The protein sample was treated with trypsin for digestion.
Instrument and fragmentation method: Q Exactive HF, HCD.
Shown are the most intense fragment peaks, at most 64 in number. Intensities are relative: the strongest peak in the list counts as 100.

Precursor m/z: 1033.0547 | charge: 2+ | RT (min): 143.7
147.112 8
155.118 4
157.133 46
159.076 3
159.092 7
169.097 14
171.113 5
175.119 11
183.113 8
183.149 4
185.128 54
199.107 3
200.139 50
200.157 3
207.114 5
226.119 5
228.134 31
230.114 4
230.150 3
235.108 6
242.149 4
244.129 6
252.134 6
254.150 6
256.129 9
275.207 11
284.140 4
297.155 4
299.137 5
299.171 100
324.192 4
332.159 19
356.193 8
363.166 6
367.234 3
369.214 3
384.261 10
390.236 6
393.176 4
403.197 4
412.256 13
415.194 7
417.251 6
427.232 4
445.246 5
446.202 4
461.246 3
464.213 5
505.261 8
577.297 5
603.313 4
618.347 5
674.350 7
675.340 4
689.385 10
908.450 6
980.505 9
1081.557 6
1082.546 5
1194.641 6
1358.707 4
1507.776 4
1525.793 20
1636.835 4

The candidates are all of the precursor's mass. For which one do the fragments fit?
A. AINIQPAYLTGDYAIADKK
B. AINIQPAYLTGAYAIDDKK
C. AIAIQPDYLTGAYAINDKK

Choice B, AINIQPAYLTGAYAIDDKK.

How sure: firm
Ions assigned: 147.112: y1+; 275.207: y2+; 390.236: y3+; 505.261: y4+; 618.347: y5+; 689.385: y6+; 980.505: y9+; 1081.557: y10+; 1194.641: y11+; 1525.793: y14+; 185.128: b2+; 299.171: b3+; 412.256: b4+; 1507.776: y14-H2O+; 1636.835: y15-NH3+; 1358.707: b13-H2O+; 157.133: a2+; 384.261: a4+; 159.076: int TG; 169.097: int PA; 200.139: int IN-CO; 207.114: int AY-CO; 226.119: int QP; 228.134: int IN; 230.114: int TGA; 235.108: int AY; 242.149: int IQ; 244.129: int DK; 297.155: int QPA; 332.159: int PAY; 356.193: int NIQ; 363.166: int GAYA; 393.176: int TGAY; 445.246: int PAYL; 603.313: int PAYLTG